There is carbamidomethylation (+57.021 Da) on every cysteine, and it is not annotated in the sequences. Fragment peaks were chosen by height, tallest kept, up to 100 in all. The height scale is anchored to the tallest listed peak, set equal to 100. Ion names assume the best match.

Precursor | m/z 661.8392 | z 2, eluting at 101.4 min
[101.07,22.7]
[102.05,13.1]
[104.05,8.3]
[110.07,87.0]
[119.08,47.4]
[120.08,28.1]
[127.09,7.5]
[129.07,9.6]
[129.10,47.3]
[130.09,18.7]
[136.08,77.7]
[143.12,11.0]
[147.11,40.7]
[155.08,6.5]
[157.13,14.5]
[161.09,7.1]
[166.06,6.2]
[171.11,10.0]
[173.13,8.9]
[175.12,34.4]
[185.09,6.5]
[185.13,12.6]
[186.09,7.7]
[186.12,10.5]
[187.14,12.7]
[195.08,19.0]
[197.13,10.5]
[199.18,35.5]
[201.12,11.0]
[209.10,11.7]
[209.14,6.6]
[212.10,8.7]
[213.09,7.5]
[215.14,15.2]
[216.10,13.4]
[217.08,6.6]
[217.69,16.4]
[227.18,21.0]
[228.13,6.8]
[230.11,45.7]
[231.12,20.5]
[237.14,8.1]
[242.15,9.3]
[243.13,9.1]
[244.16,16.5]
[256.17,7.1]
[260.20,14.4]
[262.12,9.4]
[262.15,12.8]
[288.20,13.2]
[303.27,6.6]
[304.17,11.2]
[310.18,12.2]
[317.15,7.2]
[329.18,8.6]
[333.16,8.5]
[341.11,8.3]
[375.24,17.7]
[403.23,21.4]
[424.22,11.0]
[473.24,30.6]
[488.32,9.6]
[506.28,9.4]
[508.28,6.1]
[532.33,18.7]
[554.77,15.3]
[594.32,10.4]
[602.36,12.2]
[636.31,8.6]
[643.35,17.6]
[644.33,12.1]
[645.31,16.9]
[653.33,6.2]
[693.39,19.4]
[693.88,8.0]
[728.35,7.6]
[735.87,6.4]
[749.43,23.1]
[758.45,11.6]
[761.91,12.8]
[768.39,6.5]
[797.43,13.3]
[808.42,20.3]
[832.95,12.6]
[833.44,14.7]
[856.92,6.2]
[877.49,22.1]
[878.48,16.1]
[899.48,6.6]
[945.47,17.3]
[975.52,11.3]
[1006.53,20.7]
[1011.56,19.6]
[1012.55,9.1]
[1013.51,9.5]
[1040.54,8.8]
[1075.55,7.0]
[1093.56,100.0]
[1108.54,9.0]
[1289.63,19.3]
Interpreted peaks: y1 +R at 175.12, y2 +S at 262.15, y3 +L at 375.24, y4 +L at 488.32, y5 +N at 602.36, y6 +F at 749.43, y7 +Q at 877.49, y8 +E at 1006.53, y9 +S at 1093.56, b2 +TQ at 230.11, b3 +S at 317.15, y9-H2O at 1075.55, b2-H2O at 212.10, b2-NH3 at 213.09, prec-NH3++ at 653.33, imm(Q) at 101.07, imm(E) at 102.05, imm(F) at 120.08
Top hit: TQSEQFNLLSR
Conf.: 0.99
Not ruled out: -
Theoretical neutral mass: 1321.6626 Da
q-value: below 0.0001
Source protein: RIMS-binding protein 2 (RIMBP2, O15034)
Residues the ladder does not order: T1-Q2

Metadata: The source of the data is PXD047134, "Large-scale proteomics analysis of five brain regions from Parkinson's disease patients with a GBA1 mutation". The sample is from Homo sapiens. Sample conditions: material: brain tissue; clinical group: idiopathic Parkinson's disease. The protease here was trypsin. The spectra come from Q Exactive HF, and fragmentation was by HCD.